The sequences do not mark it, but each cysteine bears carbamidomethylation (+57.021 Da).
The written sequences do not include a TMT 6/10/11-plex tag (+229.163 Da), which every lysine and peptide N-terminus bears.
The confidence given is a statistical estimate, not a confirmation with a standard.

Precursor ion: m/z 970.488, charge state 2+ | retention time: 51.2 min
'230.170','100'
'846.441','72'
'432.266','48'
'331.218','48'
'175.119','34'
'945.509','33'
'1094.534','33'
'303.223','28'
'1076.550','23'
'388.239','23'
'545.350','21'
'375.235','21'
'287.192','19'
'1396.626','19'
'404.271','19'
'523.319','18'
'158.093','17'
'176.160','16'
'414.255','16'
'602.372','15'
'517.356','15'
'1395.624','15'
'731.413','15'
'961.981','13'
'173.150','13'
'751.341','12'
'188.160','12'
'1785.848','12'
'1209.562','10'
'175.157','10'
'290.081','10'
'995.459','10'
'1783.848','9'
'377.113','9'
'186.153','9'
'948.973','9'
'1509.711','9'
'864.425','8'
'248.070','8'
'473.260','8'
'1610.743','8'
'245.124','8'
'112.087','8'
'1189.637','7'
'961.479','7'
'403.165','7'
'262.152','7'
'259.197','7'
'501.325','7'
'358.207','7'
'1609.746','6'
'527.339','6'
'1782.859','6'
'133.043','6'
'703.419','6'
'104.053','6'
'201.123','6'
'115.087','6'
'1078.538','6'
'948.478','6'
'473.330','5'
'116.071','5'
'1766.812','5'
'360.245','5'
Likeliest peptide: TTLGEDVMLSCELSR, 99%
Protein: Obscurin (Obscn, A2AAJ9); Protein's organism: Mus musculus; Observed mass: 1938.961 Da; Order not shown by the fragments: S10-E12
Fragment annotation:
imm(M): 104.053
imm(R-NH3): 112.087
imm(C(cam)): 133.043
y1-NH3: 158.093
y1: 175.119
int(LS): 201.123
intact tag: 230.170
y2-NH3: 245.124
int(SC): 248.070
y2: 262.152
int(CE): 290.081
a1: 303.223
b1: 331.218
y3-NH3: 358.207
y3: 375.235
int(SCE): 377.113
int(CEL): 403.165
a2: 404.271
b2-H2O: 414.255
b2: 432.266
a3: 517.356
b3-H2O: 527.339
b3: 545.350
b4: 602.372
a5: 703.419
b5: 731.413
y6: 751.341
b6: 846.441
y7: 864.425
b7: 945.509
p-H2O 2+: 961.479
p-NH3 2+: 961.981
y8: 995.459
b8: 1076.550
y9: 1094.534
b9: 1189.637
y10: 1209.562
y12: 1395.624
y12 isotope: 1396.626
y14: 1609.746
y14 isotope: 1610.743

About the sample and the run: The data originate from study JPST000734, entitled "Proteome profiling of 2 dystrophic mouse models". The sample was prepared from Mus musculus. Sample conditions: strain: C57BL/6 background; material: tibialis anterior muscle; health: mixed: healthy and Duchenne muscular dystrophy models; multiplexed genotypes: wild type, mdx, mdx52 (3 mice each); fraction: IEF fraction 23. Protein cleavage by trypsin. The fragmentation method was HCD, and the measurements were made on Q Exactive.